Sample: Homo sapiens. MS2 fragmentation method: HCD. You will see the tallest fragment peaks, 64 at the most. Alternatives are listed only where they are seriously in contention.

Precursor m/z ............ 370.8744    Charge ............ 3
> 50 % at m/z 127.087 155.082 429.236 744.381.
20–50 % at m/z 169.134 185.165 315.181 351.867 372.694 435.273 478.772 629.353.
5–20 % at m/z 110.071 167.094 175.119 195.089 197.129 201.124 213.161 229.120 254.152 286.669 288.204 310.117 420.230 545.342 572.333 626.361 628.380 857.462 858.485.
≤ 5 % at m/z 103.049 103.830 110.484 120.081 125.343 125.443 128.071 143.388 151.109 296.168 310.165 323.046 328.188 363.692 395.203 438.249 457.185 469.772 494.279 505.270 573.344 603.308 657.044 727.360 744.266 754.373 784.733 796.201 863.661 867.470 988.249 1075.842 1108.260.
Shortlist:
1. GPVIDGHFLR	very strong, 99%
PTMs: none; Molecular formula: C51H79N15O13; Monoisotopic mass: 1109.5982 Da; Error: +2.9 ppm; Intensity explained: 86%; Cleavages seen: 9 of 9; Precursor neutral mass: 1109.601 Da; Order taken from the database: none
Annotated peaks:
* 110.07 = imm(H)
* 120.08 = imm(F)
* 127.09 = a2
* 155.08 = b2
* 167.09 = internal GH-CO
* 169.13 = internal PV-CO
* 175.12 = y1
* 185.17 = internal VI-CO
* 195.09 = internal GH
* 197.13 = internal PV
* 201.12 = internal ID-CO
* 213.16 = internal VI
* 229.12 = internal ID
* 254.15 = b3
* 286.67 = y4++
* 288.20 = y2
* 310.12 = internal DGH
* 315.18 = y5++
* 328.19 = internal VID
* 351.87 = y9+++
* 363.69 = y6-H2O++
* 372.69 = y6++
* 420.23 = y7-H2O++
* 429.24 = y7++
* 435.27 = y3
* 457.19 = internal DGHF
* 478.77 = y8++
* 572.33 = y4
* 629.35 = y5
* 727.36 = y6-NH3
* 744.38 = y6
* 857.46 = y7